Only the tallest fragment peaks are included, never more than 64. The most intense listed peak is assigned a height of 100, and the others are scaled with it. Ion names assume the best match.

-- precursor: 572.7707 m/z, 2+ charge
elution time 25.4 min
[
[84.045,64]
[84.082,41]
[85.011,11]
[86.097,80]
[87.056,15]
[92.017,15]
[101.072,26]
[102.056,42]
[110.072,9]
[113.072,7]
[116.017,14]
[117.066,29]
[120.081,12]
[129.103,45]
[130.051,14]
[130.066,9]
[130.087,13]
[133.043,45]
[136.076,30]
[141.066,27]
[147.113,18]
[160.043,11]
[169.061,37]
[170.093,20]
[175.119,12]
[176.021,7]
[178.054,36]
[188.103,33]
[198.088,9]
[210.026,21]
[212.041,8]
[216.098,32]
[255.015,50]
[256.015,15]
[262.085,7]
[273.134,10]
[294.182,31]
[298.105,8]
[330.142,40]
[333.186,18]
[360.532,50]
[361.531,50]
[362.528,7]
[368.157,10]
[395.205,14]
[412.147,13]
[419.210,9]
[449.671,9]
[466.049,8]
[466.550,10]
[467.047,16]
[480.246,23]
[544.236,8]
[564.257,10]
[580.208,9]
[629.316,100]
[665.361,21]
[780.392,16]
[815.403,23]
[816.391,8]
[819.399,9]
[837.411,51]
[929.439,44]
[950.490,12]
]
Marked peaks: 175.119 = y1, 629.316 = y5, 815.403 = y6, 929.439 = y7, 216.098 = b2, 330.142 = b3, 198.088 = b2-H2O, 117.066 = a1, 188.103 = a2, 564.257 = parent-NH3²⁺, 87.056 = imm N, 110.072 = imm H, 136.076 = imm Y
Best match: (cam)-SANWPYGHR (0.40); something else (0.60)
Observed mass: 1143.527 Da

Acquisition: The analysed material came from Homo sapiens. The proteins underwent trypsin digestion. Fragmented by HCD.